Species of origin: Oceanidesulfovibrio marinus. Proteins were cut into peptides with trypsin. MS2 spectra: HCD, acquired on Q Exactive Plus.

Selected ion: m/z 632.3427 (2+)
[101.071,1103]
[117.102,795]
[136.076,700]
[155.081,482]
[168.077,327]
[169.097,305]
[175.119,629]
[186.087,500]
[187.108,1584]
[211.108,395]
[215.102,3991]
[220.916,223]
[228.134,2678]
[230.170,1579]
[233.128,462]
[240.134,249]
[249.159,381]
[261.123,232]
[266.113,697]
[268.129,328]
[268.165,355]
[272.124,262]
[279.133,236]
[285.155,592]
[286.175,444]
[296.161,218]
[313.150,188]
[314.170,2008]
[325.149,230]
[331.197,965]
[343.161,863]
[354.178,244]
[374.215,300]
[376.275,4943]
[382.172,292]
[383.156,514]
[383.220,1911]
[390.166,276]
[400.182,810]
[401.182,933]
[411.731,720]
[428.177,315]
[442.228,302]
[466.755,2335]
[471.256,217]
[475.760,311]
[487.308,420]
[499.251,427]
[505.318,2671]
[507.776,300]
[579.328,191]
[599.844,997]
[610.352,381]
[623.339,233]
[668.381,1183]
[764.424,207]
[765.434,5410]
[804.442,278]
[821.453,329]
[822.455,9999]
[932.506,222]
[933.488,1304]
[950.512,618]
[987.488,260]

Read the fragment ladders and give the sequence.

Precursor m/z 632.3427 at 2+ works out to 1262.671 Da neutral mass.

Here is the y series, read from the C-terminus and starting from water plus a proton (19.018):
y1 376.275: +357.257 = K(+229.16)
y2 505.318: +129.043 = E
y3 668.381: +163.063 = Y
y4 765.434: +97.053 = P
y5 822.455: +57.021 = G
y6 950.512: +128.057 = Q
Remainder from the last y ion to MH+: 313.17 = a gap (residues unknown)

The b-ion series, read from the N-terminus, with a start of 1.007 (one proton):
b2 215.102: +214.095 = a gap consistent with D + V
b3 314.170: +99.068 = V
b4 442.228: +128.058 = Q
b5 499.251: +57.023 = G

These steps get as far as <gap 214.095>VQGPYEK(tmt), leaving the gaps open.

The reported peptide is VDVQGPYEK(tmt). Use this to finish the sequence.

214.095 = VD (calculated 214.095)
Calculated mass 1262.671 Da; observed 1262.671 Da.

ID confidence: firm
Ions assigned: [(376.275, "y1"), (505.318, "y2"), (668.381, "y3"), (765.434, "y4"), (383.220, "y4++"), (822.455, "y5"), (411.731, "y5++"), (950.512, "y6"), (475.760, "y6++"), (215.102, "b2"), (314.170, "b3"), (442.228, "b4"), (499.251, "b5"), (487.308, "y2-H2O"), (374.215, "y4-H2O++"), (804.442, "y5-H2O"), (932.506, "y6-H2O"), (933.488, "y6-NH3"), (466.755, "y6-H2O++"), (296.161, "b3-H2O"), (187.108, "a2"), (286.175, "a3"), (471.256, "a5"), (623.339, "precursor-H2O++"), (155.081, "int(GP)"), (186.087, "int(QG)"), (228.134, "int(VQ)"), (233.128, "int(PY-CO)"), (261.123, "int(PY)"), (285.155, "int(VQG)"), (343.161, "int(DVQ)"), (390.166, "int(PYE)"), (400.182, "int(DVQG)"), (101.071, "immonium Q"), (136.076, "immonium Y"), (230.170, "tag ion")]